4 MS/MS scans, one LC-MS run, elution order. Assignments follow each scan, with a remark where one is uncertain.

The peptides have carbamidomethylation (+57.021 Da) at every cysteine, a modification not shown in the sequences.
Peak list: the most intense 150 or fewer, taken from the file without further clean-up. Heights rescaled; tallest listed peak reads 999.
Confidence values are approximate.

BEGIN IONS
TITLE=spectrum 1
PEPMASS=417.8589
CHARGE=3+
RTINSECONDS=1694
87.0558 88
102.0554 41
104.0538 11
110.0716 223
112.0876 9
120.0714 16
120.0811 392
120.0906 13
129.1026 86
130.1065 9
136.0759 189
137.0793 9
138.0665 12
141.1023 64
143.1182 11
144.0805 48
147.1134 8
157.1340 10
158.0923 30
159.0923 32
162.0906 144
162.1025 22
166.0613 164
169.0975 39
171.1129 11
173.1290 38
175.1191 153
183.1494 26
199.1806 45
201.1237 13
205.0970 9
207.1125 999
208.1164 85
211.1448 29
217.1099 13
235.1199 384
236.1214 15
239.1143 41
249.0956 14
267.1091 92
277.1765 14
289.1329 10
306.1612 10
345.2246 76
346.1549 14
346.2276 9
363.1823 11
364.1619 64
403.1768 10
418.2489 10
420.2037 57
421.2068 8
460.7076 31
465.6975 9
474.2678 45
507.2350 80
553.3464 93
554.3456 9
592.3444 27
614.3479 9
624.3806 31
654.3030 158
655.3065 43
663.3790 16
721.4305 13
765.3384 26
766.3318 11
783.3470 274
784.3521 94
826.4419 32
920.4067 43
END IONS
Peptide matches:
* SFPHEFSGGMR	90%
Elemental formula: C55H78N16O16S
Bond coverage: 8 of 10
Fragment assignments: E immonium = 102.0554; M immonium = 104.0538; H immonium = 110.0716; R-NH3 immonium = 112.0876; F immonium = 120.0811; y1-NH3+ = 158.0923; y1+ = 175.1191; a2+ = 207.1125; a2+ isotope = 208.1164; internal PH = 235.1199; internal PH isotope = 236.1214; internal HE-CO = 239.1143; internal HE = 267.1091; y2-NH3+ = 289.1329; y2+ = 306.1612; y3-NH3+ = 346.1549; y3+ = 363.1823; b6-H2O++ = 364.1619; y4-NH3+ = 403.1768; y4+ = 420.2037; y4+ isotope = 421.2068; y8++ = 460.7076; y5+ = 507.2350; y6+ = 654.3030; y6+ isotope = 655.3065; y7-H2O+ = 765.3384; y7+ = 783.3470; y7+ isotope = 784.3521; y8+ = 920.4067

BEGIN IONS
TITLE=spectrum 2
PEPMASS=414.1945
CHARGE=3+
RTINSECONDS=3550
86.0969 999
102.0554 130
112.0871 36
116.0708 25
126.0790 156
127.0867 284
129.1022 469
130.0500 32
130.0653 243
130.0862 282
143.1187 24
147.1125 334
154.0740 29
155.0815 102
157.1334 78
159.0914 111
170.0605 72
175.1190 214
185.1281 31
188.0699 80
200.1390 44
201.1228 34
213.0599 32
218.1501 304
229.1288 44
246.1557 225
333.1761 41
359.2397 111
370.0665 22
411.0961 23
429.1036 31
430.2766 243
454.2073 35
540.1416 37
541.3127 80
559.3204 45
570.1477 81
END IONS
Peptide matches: unassigned

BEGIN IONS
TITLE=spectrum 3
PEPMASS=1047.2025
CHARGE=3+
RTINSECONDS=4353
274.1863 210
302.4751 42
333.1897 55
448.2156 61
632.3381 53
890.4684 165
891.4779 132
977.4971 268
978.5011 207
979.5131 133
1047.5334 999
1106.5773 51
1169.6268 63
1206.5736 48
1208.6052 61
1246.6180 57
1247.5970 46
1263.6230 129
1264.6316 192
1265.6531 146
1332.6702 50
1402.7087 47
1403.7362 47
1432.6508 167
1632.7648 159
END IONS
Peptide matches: unidentified

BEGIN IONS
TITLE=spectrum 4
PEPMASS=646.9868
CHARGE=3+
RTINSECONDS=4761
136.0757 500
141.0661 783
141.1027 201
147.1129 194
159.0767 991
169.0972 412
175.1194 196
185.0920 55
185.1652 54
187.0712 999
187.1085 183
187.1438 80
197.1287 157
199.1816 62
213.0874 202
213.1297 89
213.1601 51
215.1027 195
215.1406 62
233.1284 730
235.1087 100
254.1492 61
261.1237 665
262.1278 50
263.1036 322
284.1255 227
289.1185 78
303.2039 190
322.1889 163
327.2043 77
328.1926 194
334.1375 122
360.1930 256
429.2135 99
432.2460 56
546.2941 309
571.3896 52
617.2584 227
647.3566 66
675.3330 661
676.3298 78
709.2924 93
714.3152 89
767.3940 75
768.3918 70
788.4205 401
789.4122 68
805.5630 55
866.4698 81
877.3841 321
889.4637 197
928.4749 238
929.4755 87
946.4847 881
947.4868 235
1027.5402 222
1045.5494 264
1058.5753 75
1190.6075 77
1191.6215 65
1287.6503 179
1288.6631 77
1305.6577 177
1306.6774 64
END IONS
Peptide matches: no peptide assigned

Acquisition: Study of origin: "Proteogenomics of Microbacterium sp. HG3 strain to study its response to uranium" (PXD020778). Taxon: Microbacterium sp. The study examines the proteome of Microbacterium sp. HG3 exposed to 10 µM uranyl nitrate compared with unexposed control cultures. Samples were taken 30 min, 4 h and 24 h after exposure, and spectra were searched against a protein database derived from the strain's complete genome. Recorded for this sample: strain: HG3. The protease here was trypsin. The measurements were made on Q Exactive HF.